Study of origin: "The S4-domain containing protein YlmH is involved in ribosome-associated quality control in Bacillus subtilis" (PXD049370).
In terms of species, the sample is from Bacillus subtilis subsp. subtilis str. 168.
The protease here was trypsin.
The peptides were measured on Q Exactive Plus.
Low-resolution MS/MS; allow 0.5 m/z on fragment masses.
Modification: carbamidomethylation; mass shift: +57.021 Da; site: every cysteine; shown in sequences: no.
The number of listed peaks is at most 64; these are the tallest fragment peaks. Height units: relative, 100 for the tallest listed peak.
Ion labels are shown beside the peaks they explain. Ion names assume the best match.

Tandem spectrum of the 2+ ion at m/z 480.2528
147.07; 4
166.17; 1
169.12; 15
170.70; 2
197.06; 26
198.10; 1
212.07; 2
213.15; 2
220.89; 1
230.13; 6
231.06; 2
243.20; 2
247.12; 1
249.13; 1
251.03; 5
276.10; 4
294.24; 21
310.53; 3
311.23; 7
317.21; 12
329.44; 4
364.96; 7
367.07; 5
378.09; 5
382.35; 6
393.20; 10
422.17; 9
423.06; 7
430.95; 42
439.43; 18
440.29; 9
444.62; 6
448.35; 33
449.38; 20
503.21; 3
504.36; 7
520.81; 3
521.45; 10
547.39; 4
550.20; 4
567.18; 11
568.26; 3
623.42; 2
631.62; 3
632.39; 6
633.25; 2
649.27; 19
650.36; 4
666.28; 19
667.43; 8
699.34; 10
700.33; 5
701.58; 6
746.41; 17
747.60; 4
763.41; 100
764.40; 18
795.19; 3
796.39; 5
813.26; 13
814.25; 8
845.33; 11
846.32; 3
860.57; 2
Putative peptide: unassigned
Neutral mass: 958.491 Da